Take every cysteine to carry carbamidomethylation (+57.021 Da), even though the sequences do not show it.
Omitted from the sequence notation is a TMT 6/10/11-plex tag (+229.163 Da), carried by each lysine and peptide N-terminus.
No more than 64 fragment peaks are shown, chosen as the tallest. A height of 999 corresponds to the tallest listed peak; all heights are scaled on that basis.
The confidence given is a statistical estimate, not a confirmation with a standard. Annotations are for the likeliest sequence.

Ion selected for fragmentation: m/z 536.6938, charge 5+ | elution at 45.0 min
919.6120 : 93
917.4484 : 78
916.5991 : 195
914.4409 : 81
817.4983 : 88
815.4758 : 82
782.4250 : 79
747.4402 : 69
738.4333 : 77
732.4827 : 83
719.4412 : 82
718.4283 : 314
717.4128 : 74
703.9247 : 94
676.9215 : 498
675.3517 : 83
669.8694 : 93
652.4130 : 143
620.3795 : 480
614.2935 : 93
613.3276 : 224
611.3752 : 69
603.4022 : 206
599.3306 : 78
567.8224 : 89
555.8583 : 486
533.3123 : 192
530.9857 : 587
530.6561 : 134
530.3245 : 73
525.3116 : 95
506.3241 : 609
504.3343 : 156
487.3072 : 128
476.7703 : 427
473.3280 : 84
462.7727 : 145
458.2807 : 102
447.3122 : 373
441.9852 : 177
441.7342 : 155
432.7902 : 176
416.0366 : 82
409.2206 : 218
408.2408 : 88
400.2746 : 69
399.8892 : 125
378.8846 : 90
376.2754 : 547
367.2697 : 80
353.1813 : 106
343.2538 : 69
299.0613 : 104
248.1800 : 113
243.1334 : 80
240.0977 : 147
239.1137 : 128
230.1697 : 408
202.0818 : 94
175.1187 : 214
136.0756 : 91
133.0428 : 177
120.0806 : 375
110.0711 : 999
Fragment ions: y1 +K = 376.28, y2 +A = 447.31, y4 +GV = 603.40, y5 +N(deam) = 718.43, y6 +V = 817.50, b5 = 815.48, b5++ = 408.24, b6++ +H = 476.77, b7++ +L = 533.31, b8++ +C = 613.33, b8+++ = 409.22, b9++ +I = 669.87, imm. H = 110.07, imm. C(cam) = 133.04, tag ion = 230.17
Candidate: RINMAHLCIVGCHAVN(deam)GVAK 0.98
Mods: deamidation on N16; Theoretical neutral mass: 2678.4337 Da; Precursor error: -0.4 ppm; Backbone bonds with an ion: 10 of 19; Organism: Mus musculus; Precursor neutral mass: 2678.433 Da

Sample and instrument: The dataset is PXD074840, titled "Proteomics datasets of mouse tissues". The analysed material came from Mus musculus. Tissue lysis in RIPA, acetone precipitation, trypsin digestion, TMT11plex labelling, ZIC-HILIC glycopeptide enrichment; Vanquish Neo nanoLC, Orbitrap Exploris 240, DDA stepped HCD. Conditions of this sample: strain: C57BL/6N; sex: male and female mixed in TMT set. Protease for the digest: trypsin. Acquisition: HCD on Orbitrap Exploris 240.